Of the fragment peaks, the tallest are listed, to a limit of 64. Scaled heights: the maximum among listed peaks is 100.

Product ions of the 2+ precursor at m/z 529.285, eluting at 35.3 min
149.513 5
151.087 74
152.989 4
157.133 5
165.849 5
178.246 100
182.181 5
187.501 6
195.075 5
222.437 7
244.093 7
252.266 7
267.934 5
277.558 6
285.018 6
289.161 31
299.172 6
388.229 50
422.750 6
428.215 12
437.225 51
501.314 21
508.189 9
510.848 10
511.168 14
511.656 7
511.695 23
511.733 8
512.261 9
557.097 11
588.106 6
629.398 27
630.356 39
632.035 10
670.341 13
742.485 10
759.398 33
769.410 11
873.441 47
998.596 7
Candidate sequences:
1. ALNEEIVNR | very high, 99%
PTMs: none
Formula: C44H76N14O16
Theoretical neutral mass: 1056.5564 Da
Bond coverage: 6 of 8
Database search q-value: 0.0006
Protein: Microtubule-actin cross-linking factor 1, isoforms 6/7 (MACF1, O94854)
Species: Homo sapiens
Measured neutral mass: 1056.555 Da
Order not shown by the fragments: A1-L2, N8-R9
Peak assignments:
- 157.13: a2
- 244.09: internal NE
- 289.16: y2
- 299.17: b3
- 388.23: y3
- 428.22: b4
- 437.23: y7++
- 501.31: y4
- 630.36: y5
- 670.34: b6
- 759.40: y6
- 769.41: b7
- 873.44: y7

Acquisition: organism=Homo sapiens. Sample conditions: material: CD34-enriched hematopoietic progenitor cells from mobilized blood; clinical group: benign (no hematological malignancy); extract: HLA class I peptides (W6/32 immunoaffinity); method: nano-LC-MS/MS, Orbitrap Fusion Lumos, CID, positive. A protease was not used on the sample before the peptides were measured. How were the ions fragmented? By CID.